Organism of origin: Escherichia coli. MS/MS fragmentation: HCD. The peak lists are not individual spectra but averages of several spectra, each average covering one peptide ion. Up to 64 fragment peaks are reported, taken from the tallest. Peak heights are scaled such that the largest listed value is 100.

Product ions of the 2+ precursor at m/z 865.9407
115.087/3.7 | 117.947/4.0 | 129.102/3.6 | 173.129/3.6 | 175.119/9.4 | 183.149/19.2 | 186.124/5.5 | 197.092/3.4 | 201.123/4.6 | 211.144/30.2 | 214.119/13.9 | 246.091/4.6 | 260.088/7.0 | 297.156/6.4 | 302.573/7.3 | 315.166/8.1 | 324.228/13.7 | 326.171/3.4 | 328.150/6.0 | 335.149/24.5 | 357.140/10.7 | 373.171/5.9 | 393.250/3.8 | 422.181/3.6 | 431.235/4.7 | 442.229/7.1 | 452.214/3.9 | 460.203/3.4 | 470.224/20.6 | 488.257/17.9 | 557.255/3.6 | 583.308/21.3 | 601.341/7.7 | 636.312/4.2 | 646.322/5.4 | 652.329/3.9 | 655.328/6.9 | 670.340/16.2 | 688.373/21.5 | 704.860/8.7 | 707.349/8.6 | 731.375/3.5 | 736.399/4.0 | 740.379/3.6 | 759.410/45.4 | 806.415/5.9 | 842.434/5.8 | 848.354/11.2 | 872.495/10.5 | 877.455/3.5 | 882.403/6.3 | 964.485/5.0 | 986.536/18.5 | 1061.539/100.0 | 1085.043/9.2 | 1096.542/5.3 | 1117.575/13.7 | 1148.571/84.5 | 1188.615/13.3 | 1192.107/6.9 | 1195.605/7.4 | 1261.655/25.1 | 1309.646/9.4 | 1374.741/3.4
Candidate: SGDPLLSPSAVATLC(+57.02)SR
Estimated confidence: 99%
PTMs: carbamidomethylation on C15
Backbone bonds with an ion: 12 of 16
Residues whose order the peaks leave open: S1-D3, T13-L14, C15-S16
Ions assigned:
y10 1061.539
y11 1148.571
int. PL 211.144
y12 1261.655
b6 583.308
b5 470.224
int. PL-CO 183.149
b7 670.340
int. PLL 324.228
b4 357.140
y1 175.119
y6 707.349
a5 442.229
b3 260.088
y7 806.415
y9 964.485
int. LS 201.123
y5 636.312
y14(2+) 736.399
b7-H2O 652.329
b5-H2O 452.214
y3 422.181
int. LS-CO 173.129
y8 877.455
y13 1374.741
int. DPL 326.171